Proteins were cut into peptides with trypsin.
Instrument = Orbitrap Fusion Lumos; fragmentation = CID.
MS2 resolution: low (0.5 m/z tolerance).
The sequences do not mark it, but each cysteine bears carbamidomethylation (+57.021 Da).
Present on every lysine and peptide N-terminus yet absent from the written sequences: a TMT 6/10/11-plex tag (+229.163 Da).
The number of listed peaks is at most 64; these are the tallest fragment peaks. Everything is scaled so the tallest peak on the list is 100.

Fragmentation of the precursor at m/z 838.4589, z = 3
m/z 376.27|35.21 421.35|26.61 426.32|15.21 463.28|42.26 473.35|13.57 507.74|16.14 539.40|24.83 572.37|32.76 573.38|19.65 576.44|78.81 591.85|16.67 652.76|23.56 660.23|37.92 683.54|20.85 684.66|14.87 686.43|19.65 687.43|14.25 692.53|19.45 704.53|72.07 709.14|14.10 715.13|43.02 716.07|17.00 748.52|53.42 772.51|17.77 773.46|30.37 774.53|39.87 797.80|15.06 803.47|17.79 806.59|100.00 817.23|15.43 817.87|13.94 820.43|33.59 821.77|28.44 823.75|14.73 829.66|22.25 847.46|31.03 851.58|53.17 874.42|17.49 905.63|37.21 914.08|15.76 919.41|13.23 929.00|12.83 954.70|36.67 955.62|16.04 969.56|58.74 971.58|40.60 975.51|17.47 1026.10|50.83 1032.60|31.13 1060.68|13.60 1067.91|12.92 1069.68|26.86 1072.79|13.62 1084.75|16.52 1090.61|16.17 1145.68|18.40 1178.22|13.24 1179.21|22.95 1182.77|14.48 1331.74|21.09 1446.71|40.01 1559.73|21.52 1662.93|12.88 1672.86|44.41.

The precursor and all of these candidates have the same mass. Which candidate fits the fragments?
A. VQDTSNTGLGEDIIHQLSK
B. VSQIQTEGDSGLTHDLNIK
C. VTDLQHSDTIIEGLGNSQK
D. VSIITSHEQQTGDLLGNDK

Answer: A, VQDTSNTGLGEDIIHQLSK.

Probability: 99%
Peak annotations: 576.44 = y3 | 704.53 = y4 | 969.56 = b16^2+ | 1026.10 = b17^2+ | 1672.86 = b14 | 715.13 = b12-H2O^2+ | 463.28 = y2 | 971.58 = y16^2+ | 1446.71 = b12 | 905.63 = b15^2+ | 954.70 = y6 | 376.27 = y1 | 820.43 = y13^2+ | 572.37 = b3 | 1032.60 = b8 | 1069.68 = b18^2+ | 421.35 = y5^2+ | 1559.73 = b13 | 1331.74 = b11 | 686.43 = y17^3+ or y4-H2O | 1145.68 = b9 | 874.42 = b6 | 975.51 = b7 | 591.85 = y8^2+ | 955.62 = y6 isotope | 1182.77 = y8 | 1060.68 = b18-H2O^2+